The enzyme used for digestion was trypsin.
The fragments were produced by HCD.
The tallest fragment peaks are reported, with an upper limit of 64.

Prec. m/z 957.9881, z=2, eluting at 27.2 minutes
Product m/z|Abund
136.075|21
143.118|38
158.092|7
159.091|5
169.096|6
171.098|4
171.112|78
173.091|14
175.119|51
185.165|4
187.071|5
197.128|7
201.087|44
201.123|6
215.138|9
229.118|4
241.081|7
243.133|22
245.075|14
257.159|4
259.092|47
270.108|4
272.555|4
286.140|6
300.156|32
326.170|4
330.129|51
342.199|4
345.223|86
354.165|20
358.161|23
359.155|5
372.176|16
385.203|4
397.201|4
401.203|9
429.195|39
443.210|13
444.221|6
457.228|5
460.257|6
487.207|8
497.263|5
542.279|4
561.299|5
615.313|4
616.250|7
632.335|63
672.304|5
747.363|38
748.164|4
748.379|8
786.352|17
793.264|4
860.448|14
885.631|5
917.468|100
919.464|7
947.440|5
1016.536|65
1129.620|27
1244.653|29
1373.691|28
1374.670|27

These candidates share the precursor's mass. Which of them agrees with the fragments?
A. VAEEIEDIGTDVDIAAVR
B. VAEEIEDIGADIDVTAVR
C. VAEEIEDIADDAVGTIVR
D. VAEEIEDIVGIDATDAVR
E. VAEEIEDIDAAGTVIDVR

The peptide is VAEEIEDIVGIDATDAVR (D). b and y ions with a match: 11 for A, 11 for B, 10 for C, 16 for D and 10 for E.

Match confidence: high
Ions assigned: a2 (143.118), y1-NH3 (158.092), b2 (171.112), int AT (173.091), y1 (175.119), int DA (187.071), int AE (201.087), int DI-CO (201.123), int EI-CO (215.138), int DI (229.118), int EE-H2O (241.081), int EI (243.133), int ED (245.075), y2-NH3 (257.159), int EE (259.092), int GID (286.140), b3 (300.156), int AEE (330.129), y3 (345.223), int EEI-H2O (354.165), int IED (358.161), int ATDA (359.155), int EEI (372.176), a4 (401.203), b4 (429.195), int AEEI (443.210), int EDIV (457.228), b5 (542.279), y5 (561.299), y6-NH3 (615.313), y6 (632.335), y7 (747.363), b7 (786.352), y8 (860.448), y9 (917.468), y10 (1016.536), y11 (1129.620), y12 (1244.653), y13 (1373.691)